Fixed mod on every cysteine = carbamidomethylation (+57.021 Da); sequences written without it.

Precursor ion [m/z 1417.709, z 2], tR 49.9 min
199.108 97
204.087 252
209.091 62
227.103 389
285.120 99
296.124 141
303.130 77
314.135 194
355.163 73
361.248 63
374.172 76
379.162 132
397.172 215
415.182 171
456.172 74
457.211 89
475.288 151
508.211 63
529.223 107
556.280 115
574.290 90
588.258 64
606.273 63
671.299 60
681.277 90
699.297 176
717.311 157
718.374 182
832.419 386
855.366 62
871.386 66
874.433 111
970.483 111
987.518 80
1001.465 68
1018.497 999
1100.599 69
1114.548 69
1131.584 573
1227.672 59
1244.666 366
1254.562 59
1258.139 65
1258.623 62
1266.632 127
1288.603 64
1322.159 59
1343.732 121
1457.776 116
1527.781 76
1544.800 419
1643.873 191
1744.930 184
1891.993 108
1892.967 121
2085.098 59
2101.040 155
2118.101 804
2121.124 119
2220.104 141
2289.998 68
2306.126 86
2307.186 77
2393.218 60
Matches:
* SSQPESTPEFTVSNVIIWNNENTLK, probability 99%
Modified residues: none; Share of listed intensity explained: 73%; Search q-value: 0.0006; Protein match: Apolipophorins (Q9U943); Residues whose order the peaks leave open: S1-Q3, P4-E5, S6-T7, P8-E9, N20-E21, T23-K25
Identified fragments: 199.108 internal TP | 209.091 internal PE-H2O | 227.103 internal PE | 285.120 b3-H2O | 296.124 internal PES-H2O | 303.130 b3 | 314.135 internal PES | 355.163 internal QPE | 361.248 y3 | 374.172 internal PEF | 415.182 internal PEST | 475.288 y4 | 529.223 b5 | 574.290 internal PEFTV | 699.297 b7-H2O | 717.311 b7 | 718.374 y6 | 832.419 y7 | 1001.465 y8-NH3 | 1018.497 y8 | 1114.548 y9-NH3 | 1131.584 y9 | 1244.666 y10 | 1258.139 y22-NH3^2 | 1266.632 y22^2 | 1322.159 y23-NH3^2 | 1343.732 y11 | 1457.776 y12 | 1527.781 y13-NH3 | 1544.800 y13 | 1643.873 y14 | 1744.930 y15 | 1891.993 y16 | 2101.040 y18-NH3 | 2118.101 y18

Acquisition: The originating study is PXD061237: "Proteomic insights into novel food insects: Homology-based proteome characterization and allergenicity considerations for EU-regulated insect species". The sample: material: dried whole insect powder. The proteins underwent trypsin digestion. Acquisition instrument: Q Exactive HF.